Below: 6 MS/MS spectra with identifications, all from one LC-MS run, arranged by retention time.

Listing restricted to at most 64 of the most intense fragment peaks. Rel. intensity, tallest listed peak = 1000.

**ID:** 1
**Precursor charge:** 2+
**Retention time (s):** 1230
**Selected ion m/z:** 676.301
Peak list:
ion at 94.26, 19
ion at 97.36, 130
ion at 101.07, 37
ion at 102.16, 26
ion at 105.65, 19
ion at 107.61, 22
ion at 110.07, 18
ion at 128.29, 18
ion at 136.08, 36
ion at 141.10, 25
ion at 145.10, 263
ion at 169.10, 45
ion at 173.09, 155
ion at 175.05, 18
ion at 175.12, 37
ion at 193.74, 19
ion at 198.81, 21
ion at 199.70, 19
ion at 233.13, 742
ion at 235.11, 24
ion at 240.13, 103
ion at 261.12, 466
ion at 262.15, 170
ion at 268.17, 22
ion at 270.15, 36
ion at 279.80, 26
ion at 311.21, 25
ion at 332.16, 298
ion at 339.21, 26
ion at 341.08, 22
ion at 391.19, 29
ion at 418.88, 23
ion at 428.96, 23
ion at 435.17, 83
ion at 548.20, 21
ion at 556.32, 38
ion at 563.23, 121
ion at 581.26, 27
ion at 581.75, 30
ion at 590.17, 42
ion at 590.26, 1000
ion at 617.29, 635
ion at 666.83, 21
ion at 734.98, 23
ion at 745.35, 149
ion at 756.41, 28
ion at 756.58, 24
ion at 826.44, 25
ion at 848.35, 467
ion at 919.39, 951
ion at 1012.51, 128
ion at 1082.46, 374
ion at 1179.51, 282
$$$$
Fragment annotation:
  175.12 y1 +R
  262.15 y2 +S
  391.19 y3 +E
  617.29 y5 +PE
  745.35 y6 +Q
  848.35 y7 +C
  919.39 y8 +A
  1082.46 y9 +Y
  1179.51 y10 +P
  590.26 y10++
  173.09 b2 +TA
  270.15 b3 +P
  581.26 y10-H2O++
  581.75 y10-NH3++
  145.10 a2
  141.10 internal AP-CO
  169.10 internal AP
  175.05 internal AC
  233.13 internal PY-CO
  235.11 internal YA
  261.12 internal PY
  332.16 internal APY
  435.17 internal PYAC
  563.23 internal PYACQ
  101.07 imm Q
  136.08 imm Y
Likeliest peptide: TAPYACQPEESR
Confidence: probable
Other contenders: none
Precursor neutral mass: 1350.587 Da

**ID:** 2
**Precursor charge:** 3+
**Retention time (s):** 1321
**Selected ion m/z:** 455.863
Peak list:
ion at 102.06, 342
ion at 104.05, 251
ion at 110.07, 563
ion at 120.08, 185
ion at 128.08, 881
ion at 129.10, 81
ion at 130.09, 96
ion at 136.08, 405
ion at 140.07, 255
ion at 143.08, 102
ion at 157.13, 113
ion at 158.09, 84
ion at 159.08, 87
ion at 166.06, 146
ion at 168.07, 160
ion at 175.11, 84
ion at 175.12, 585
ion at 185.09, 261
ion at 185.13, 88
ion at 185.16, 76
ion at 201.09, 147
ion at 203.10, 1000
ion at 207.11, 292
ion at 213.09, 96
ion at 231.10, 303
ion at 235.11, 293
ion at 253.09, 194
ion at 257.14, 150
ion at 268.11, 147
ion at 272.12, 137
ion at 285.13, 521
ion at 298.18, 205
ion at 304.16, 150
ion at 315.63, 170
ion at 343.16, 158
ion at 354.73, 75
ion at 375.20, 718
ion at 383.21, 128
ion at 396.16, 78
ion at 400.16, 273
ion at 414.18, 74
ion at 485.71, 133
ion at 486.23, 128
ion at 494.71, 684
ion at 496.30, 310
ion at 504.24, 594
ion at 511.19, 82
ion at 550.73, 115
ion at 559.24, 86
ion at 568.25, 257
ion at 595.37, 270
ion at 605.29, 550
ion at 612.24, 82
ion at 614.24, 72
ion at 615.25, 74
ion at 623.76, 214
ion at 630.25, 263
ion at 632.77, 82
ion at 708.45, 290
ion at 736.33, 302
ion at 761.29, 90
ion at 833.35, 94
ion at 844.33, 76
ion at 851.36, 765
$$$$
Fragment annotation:
  175.12 y1 +R
  304.16 y2 +E
  375.20 y3 +A
  504.24 y4 +E
  605.29 y5 +T
  736.33 y6 +M
  851.36 y7 +D
  494.71 y8++ +H
  568.25 y9++ +F
  632.77 y10++ +E
  231.10 b2 +TE
  630.25 b5 +FHD
  315.63 b5++
  761.29 b6 +M
  158.09 y1-NH3
  486.23 y4-H2O
  833.35 y7-H2O
  485.71 y8-H2O++
  559.24 y9-H2O++
  623.76 y10-H2O++
  213.09 b2-H2O
  612.24 b5-H2O
  844.33 b7-H2O
  203.10 a2
  201.09 internal EA
  253.09 internal HD
  257.14 internal FH-CO
  285.13 internal FH
  396.16 internal EFH-H2O
  400.16 internal FHD
  414.18 internal EFH
  102.06 imm E
  104.05 imm M
  110.07 imm H
  120.08 imm F
Likeliest peptide: TEFHDMTEAER
Confidence: secure
Other contenders: none
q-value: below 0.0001 | Precursor neutral mass: 1364.567 Da | Residues the ladder does not order: none
Further peaks fit a co-eluting peptide: TTLVIAHR (2+), giving y3 383.21, y4 496.30, y5 595.37, y6 708.45

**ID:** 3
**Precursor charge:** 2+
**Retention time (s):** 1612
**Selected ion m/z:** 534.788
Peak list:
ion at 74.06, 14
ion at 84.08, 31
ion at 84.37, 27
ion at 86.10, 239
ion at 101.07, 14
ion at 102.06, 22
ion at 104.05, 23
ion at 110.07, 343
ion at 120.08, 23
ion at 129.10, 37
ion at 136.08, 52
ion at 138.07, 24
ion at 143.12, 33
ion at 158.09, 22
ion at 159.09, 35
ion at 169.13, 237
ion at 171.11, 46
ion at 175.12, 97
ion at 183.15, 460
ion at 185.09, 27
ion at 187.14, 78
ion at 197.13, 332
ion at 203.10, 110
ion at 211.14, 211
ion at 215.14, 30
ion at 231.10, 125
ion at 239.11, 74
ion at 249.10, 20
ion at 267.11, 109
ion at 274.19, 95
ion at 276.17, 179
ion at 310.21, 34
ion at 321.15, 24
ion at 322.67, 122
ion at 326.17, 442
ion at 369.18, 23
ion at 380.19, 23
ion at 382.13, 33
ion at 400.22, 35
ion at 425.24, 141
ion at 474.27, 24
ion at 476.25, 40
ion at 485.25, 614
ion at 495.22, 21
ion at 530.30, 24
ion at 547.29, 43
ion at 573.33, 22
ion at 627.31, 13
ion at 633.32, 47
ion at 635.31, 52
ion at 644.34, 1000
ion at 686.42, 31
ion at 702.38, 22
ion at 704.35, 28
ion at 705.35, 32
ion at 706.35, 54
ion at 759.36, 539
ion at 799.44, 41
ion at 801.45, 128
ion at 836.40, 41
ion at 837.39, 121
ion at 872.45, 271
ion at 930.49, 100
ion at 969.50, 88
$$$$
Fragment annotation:
  175.12 y1 +R
  276.17 y2 +T
  476.25 y4 +AE
  547.29 y5 +A
  644.34 y6 +P
  322.67 y6++
  759.36 y7 +D
  380.19 y7++
  872.45 y8 +I
  969.50 y9 +P
  485.25 y9++
  197.13 b2 +VP
  310.21 b3 +I
  425.24 b4 +D
  158.09 y1-NH3
  627.31 y6-NH3
  169.13 a2
  183.15 internal PI-CO
  203.10 internal ET-CO
  211.14 internal PI
  231.10 internal ET
  326.17 internal PID
  369.18 internal PAAE
  74.06 imm T
  86.10 imm L/I
  102.06 imm E
Likeliest peptide: VPIDPAAETR
Confidence: secure
Other contenders: none
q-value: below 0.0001 | Precursor neutral mass: 1067.561 Da | Residues the ladder does not order: A7-E8
Further peaks fit a co-eluting peptide: HEDLVAEVR (2+), giving b2 267.11, y2 274.19, b3 382.13, y4 474.27, b4 495.22, y5 573.33, y6 686.42, y7 801.45, y8 930.49

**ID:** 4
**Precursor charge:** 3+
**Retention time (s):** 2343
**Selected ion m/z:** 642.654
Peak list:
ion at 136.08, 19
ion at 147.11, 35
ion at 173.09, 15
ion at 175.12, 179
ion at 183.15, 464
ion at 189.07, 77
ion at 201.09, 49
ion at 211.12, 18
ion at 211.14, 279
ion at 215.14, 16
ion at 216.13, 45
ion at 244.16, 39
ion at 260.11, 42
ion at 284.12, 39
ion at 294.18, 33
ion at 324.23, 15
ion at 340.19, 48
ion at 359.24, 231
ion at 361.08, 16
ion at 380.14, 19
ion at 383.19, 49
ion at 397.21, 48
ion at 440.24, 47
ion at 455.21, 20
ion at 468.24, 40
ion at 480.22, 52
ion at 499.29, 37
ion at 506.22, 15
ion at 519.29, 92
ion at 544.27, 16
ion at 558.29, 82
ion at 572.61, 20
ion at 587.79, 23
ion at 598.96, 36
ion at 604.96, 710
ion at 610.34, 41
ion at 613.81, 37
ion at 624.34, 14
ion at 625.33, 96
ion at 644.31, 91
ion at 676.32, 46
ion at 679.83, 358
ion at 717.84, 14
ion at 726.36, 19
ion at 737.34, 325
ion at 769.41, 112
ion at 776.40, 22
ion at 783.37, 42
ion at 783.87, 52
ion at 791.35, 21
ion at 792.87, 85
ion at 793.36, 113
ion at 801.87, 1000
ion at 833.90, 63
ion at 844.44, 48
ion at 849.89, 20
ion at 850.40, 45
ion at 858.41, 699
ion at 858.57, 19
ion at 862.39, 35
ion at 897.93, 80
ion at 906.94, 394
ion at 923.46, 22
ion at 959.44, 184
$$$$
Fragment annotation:
  175.12 y1 +R
  440.24 y4 +GHA
  610.34 y6 +GL
  844.44 y8 +YA
  558.29 y10++ +RD
  644.31 y12++ +GD
  679.83 y13++ +A
  737.34 y14++ +D
  801.87 y15++ +E
  858.41 y16++ +I
  572.61 y16+++
  906.94 y17++ +P
  604.96 y17+++
  211.14 b2 +LP
  324.23 b3 +I
  792.87 y15-H2O++
  849.89 y16-NH3++
  897.93 y17-H2O++
  183.15 a2
  340.19 internal PIE
  455.21 internal PIED
  136.08 imm Y
  793.36 y15-H2O++ iso1
Likeliest peptide: LPIEDAGDRDYAGLGHAR
Confidence: secure
Other contenders: none
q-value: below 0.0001 | Precursor neutral mass: 1924.940 Da | Residues the ladder does not order: G7-D8, R9-D10, Y11-A12, G13-L14, G15-A17

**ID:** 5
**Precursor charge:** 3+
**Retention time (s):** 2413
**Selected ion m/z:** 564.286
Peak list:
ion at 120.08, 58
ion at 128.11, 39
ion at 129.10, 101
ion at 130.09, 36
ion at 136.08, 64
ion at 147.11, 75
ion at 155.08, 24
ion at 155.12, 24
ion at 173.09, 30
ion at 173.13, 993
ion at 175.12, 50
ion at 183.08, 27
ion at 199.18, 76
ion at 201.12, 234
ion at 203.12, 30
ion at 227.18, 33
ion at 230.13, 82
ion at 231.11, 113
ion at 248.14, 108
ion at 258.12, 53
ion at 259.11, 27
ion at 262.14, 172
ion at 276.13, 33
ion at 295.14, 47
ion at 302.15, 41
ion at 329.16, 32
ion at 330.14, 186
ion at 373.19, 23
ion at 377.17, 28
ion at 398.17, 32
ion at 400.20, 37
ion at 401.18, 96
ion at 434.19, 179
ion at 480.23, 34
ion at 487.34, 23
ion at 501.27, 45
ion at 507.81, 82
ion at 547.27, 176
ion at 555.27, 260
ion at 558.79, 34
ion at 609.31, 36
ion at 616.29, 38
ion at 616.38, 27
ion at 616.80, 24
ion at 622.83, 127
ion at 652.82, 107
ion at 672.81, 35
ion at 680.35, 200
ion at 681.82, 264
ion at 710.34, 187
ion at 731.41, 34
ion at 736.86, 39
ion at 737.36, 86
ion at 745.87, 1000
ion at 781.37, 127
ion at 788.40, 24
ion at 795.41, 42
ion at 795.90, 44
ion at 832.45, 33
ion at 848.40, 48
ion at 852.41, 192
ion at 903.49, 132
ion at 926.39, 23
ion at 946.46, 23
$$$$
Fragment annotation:
  147.11 y1 +K
  487.34 y4 +AIR
  616.38 y5 +E
  507.81 y8++ +RLE
  622.83 y10++ +DD
  680.35 y11++ +D
  745.87 y12++ +M
  795.41 y13++ +V
  201.12 b2 +TV
  129.10 y1-H2O
  130.09 y1-NH3
  736.86 y12-H2O++
  737.36 y12-NH3++
  173.13 a2
Likeliest peptide: TVMDDDRLEEAIRK
Confidence: secure
Other contenders: none
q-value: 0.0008 | Precursor neutral mass: 1689.836 Da | Residues the ladder does not order: R7-E9, A11-R13

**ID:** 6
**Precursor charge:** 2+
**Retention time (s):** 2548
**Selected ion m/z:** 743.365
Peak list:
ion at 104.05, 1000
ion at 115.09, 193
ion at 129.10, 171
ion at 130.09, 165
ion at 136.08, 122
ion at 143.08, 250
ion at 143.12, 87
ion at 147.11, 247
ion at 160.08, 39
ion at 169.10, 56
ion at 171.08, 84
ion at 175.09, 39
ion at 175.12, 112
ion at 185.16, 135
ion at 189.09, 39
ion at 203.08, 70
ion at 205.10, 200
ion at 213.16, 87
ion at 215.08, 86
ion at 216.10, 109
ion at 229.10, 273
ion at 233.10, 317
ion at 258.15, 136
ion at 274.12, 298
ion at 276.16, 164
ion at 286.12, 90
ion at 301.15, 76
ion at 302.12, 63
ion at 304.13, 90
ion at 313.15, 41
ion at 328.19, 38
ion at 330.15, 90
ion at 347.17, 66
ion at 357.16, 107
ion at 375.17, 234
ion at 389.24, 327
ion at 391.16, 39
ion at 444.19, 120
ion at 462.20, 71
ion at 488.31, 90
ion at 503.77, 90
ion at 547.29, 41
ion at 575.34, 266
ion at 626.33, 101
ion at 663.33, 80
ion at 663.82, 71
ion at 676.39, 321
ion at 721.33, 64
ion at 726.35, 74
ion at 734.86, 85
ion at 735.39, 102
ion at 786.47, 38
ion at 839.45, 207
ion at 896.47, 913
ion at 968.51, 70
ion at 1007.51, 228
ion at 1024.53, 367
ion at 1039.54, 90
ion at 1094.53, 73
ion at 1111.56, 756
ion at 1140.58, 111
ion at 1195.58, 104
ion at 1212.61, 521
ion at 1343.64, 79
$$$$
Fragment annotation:
  147.11 y1 +K
  276.16 y2 +E
  389.24 y3 +L
  488.31 y4 +V
  575.34 y5 +S
  676.39 y6 +T
  839.45 y7 +Y
  896.47 y8 +G
  1024.53 y9 +Q
  1111.56 y10 +S
  1212.61 y11 +T
  1343.64 y12 +M
  143.08 b2 +AA
  274.12 b3 +M
  375.17 b4 +T
  462.20 b5 +S
  129.10 y1-H2O
  130.09 y1-NH3
  258.15 y2-H2O
  1007.51 y9-NH3
  503.77 y9-H2O++
  1195.58 y11-NH3
  663.33 y12-H2O++
  663.82 y12-NH3++
  357.16 b4-H2O
  444.19 b5-H2O
  115.09 a2
  347.17 a4
  171.08 internal TS-H2O
  175.09 internal AM-CO
  185.16 internal VL-CO
  189.09 internal TS
  203.08 internal AM
  205.10 internal MT-CO
  213.16 internal VL
  215.08 internal MT-H2O
  216.10 internal SQ
  233.10 internal MT
  286.12 internal AMT-H2O
  304.13 internal AMT
  104.05 imm M
  136.08 imm Y
Likeliest peptide: AAMTSQGYTSVLEK
Confidence: secure
Other contenders: none
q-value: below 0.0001 | Precursor neutral mass: 1484.715 Da | Residues the ladder does not order: none

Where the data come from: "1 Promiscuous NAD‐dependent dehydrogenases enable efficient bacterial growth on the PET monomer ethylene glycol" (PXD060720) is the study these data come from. organism=Paracoccus denitrificans SD1. Experimental condition: material: cells. The proteins had been digested by trypsin. Instrument and fragmentation method: Orbitrap Exploris 480, HCD.